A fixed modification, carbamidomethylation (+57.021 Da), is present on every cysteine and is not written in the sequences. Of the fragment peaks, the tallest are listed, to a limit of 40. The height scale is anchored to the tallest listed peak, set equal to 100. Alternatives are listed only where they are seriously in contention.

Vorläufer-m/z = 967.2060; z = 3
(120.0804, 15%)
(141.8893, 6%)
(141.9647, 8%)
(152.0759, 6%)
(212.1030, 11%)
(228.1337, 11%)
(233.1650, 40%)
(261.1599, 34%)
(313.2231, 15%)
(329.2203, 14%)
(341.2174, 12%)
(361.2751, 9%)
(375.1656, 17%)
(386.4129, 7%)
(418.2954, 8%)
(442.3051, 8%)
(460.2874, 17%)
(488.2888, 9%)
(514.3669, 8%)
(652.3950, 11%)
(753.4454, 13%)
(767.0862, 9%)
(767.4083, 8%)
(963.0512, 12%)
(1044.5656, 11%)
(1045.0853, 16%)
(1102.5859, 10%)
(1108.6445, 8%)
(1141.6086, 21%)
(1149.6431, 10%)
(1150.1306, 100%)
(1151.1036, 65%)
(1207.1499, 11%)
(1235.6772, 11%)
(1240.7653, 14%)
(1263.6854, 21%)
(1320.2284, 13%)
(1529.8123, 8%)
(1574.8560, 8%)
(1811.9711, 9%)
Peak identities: {"120.0804": "imm. F", "212.1030": "int(PN)", "228.1337": "int(LN)", "233.1650": "a2+", "261.1599": "b2+", "341.2174": "int(IGGL)", "361.2751": "y3+", "375.1656": "int(PNY)", "418.2954": "y4+", "460.2874": "a5+", "488.2888": "b5+", "652.3950": "y6+", "753.4454": "y7+", "963.0512": "y17++", "1044.5656": "y18++", "1108.6445": "y10+", "1141.6086": "y20-NH3++", "1150.1306": "y20++", "1240.7653": "y11+", "1263.6854": "y23++", "1320.2284": "y24++", "1811.9711": "y16+"}
Best match: LFIGGLPNYLNDDQVK(+4.03)ELLTSFGPLK(+4.03) 99%
Mods: a SILAC label on K16 and a SILAC label on K26
Elemental formula: C135H203[2H]8N31O39
Calculated monoisotopic mass: 2898.5983 Da
Error: -0.7 ppm
Intensity explained: 65%
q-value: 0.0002
Protein: Splicing factor U2AF 65 kDa subunit (U2AF2, P26368)
Residues: 261-286
Species: Homo sapiens
Neutral mass: 2898.596 Da

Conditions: Source species: Homo sapiens. Experimental condition: strain: HEK293T; material: cells; extract: FLAG pull-down of PP7-tagged RNA. Protein cleavage by trypsin. The mass spectrometer used was Orbitrap Fusion, with HCD as the fragmentation method.